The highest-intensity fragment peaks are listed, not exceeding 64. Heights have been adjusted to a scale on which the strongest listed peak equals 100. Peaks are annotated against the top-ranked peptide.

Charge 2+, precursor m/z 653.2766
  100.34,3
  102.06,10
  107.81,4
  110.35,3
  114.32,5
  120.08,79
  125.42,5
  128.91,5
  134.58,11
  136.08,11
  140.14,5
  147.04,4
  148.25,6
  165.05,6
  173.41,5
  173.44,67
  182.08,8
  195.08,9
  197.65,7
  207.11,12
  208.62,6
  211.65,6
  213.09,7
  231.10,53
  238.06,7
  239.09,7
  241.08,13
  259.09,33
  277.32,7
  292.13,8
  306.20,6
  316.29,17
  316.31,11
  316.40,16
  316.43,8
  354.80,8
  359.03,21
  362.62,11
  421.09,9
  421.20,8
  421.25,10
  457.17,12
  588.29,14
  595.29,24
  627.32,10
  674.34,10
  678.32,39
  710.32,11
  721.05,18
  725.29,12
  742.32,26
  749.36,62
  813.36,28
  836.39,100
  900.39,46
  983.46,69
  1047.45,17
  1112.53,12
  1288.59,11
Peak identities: 102.06 = a1, 120.08 = imm(F), 136.08 = imm(Y), 182.08 = y1, 231.10 = a2, 241.08 = b2-H2O, 259.09 = b2, 292.13 = y2-H2O, 595.29 = y4, 678.32 = y5-CH4SO, 725.29 = y5-NH3, 742.32 = y5, 749.36 = y6-CH4SO, 813.36 = y6, 836.39 = y7-CH4SO, 900.39 = y7, 983.46 = y8-CH4SO, 1047.45 = y8
Sequences that fit:
- EEFSAM(ox)REQY (very strong)
Modifications: oxidation on M6
Elemental formula: C55H80N14O21S
Monoisotopic mass: 1304.5343 Da
Bond coverage: 6 of 9
Protein: Ras-related protein M-Ras (MRAS, O14807)
Protein positions: 72-81
Taxon: Homo sapiens
Neutral mass: 1304.539 Da

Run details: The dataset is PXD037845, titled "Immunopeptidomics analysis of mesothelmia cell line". Taxonomy: Homo sapiens. Peptides analyzed as is, no protease digest. The mass spectrometer was Orbitrap Fusion.